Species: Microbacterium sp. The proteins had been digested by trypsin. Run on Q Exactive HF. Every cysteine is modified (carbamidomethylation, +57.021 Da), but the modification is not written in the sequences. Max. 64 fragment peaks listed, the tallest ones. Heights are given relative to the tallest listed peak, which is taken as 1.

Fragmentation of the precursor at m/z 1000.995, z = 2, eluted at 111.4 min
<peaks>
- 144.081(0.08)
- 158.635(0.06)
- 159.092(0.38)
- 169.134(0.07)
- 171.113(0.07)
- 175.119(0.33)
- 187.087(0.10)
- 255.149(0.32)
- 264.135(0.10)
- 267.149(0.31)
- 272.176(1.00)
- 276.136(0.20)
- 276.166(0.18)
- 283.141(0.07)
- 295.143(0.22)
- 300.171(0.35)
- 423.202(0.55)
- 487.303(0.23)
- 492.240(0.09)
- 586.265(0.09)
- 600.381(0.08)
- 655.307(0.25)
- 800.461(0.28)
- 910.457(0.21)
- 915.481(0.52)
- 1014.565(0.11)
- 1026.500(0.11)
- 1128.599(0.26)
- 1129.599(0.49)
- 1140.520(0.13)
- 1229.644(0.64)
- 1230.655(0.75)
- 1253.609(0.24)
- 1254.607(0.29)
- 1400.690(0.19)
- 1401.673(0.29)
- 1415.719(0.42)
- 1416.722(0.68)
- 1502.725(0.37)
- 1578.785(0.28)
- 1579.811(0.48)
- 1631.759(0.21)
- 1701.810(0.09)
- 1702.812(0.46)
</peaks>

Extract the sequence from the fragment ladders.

Neutral precursor mass: 1999.975 Da, from m/z 1000.995 at charge 2+.

Reading the y ions from the C-terminus, with water plus a proton (19.018) as the start:
y1 175.119: +156.101 = R
y? 487.303: +312.184 = a gap consistent with R + R
y? 600.381: +113.078 = L/I
y? 800.461: +200.080 = a mass that would fit A + E
y? 915.481: +115.020 = D
y? 1014.565: +99.084 = V
y? 1128.599: +114.034 = N
y? 1229.644: +101.045 = T
y? 1415.719: +186.075 = W
y? 1578.785: +163.066 = Y
Gap from the last y ion to MH+: 422.20 = a gap, left open

b-ion ladder, read starting at the N-terminus, from a single proton (1.007):
b2 295.143: +294.136 = a gap consistent with F + F
b3 423.202: +128.059 = Q
b4 586.265: +163.063 = Y

Partial sequence: [294.136]QYWTNVD[200.080]L[312.184]R. L = Leu or Ile.

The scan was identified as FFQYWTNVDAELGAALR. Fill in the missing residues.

Gap 294.136 -> FF (294.137)
Gap 200.080 -> AE (200.080)
Gap 312.184 -> GAAL (312.180)
Whole peptide: calculated 1999.979 Da, measured 1999.975.

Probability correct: 0.99
Fragment matches: 159.09 imm W, 175.12 y1, 267.15 a2, 295.14 b2, 423.20 b3, 487.30 y5, 586.27 b4, 600.38 y6, 800.46 y8, 915.48 y9, 1014.57 y10, 1128.60 y11, 1229.64 y12, 1230.66 y12 M+1, 1415.72 y13, 1416.72 y13 M+1, 1578.79 y14